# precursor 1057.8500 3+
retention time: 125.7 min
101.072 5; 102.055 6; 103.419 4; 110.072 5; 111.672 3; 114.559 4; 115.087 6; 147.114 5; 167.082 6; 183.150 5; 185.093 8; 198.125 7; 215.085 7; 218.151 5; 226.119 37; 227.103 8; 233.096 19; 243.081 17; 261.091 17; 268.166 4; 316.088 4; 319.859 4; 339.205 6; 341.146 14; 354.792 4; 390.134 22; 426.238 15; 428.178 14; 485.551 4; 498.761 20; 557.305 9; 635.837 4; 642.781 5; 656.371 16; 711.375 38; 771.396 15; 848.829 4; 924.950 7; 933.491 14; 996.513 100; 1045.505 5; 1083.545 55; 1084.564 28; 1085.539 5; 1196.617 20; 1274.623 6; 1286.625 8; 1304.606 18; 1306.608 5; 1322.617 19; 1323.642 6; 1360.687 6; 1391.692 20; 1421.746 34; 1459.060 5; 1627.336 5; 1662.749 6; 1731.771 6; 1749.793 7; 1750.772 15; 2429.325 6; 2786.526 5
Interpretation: EMEPLGWIHTQPNESPQLSPQDVTTHAK isolated at M+1 (0.90)
Mods: none
Molecular formula: C138H212N38O46S
Theoretical neutral mass: 3169.5139 Da
Bonds covered: 13 of 27
Neutral mass: 3170.528 Da (M+1 peak)
Order not shown by the fragments: E1-M2, P4-Q11, P12-E14, P16-Q17, P20-Q21, T24-H26
Labelled peaks:
996.513,y_9
1083.545,y_10
711.375,y_13^2+
226.119,internal QP
1421.746,y_13
390.134,b_3
1196.617,y_11
498.761,y_9^2+
233.096,a_2
1322.617,b_11
1304.606,b_11-H2O
261.091,b_2
243.081,b_2-H2O
656.371,y_6
426.238,internal SPQL
771.396,y_7
341.146,internal PNE
428.178,internal PNES
557.305,y_5
227.103,internal EP
185.093,internal SP
924.950,y_17^2+
1749.793,b_15
198.125,internal QP-CO
1662.749,b_14
339.205,internal PQL
167.082,internal SP-H2O
102.055,a_1
1731.771,b_15-H2O
101.072,immonium Q
218.151,y_2
110.072,immonium H
147.114,y_1
268.166,internal PLG

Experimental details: Material from Homo sapiens was analysed. Recorded for this sample: strain: MCF7; material: cell line. Digestion: trypsin. Precursors were fragmented using HCD.